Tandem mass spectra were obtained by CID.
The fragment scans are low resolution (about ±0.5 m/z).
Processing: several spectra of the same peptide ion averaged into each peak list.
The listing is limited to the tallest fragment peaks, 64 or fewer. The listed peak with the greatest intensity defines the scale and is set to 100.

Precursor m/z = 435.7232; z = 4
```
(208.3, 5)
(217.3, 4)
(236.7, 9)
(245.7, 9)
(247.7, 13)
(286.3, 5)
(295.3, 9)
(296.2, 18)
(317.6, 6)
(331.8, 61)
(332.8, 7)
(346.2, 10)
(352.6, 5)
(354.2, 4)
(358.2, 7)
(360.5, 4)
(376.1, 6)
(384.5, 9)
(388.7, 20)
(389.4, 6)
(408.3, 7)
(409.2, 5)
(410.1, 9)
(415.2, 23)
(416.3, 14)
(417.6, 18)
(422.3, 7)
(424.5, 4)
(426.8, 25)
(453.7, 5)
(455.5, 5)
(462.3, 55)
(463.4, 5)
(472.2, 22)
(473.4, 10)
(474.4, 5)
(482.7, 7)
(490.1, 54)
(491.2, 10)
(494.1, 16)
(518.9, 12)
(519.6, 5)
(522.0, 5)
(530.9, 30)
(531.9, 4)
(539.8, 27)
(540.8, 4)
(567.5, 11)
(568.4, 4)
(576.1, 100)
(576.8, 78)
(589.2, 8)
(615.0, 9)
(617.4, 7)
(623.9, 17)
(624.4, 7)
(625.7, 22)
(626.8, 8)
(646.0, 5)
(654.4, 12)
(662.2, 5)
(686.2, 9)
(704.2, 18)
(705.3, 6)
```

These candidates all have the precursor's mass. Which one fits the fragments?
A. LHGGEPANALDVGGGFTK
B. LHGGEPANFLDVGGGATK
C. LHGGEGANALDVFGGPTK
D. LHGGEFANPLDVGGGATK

(B)
The b and y ions that match come to 11 for A, 23 for B, 5 for C and 17 for D.

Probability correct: 0.99
What each peak is:
376.1 → y4
490.1 → y6
245.7 → y6++
589.2 → y7
704.2 → y8
482.7 → y10++
539.8 → y11++
623.9 → y13++
494.1 → b5
247.7 → b5++
296.2 → b6++
662.2 → b7
331.8 → b7++
388.7 → b8++
462.3 → b9++
518.9 → b10++
576.1 → b11++
625.7 → b12++
654.4 → b13++
415.2 → y5-H2O
472.2 → y6-H2O
686.2 → y8-H2O
491.2 → y6 13C
705.3 → y8 13C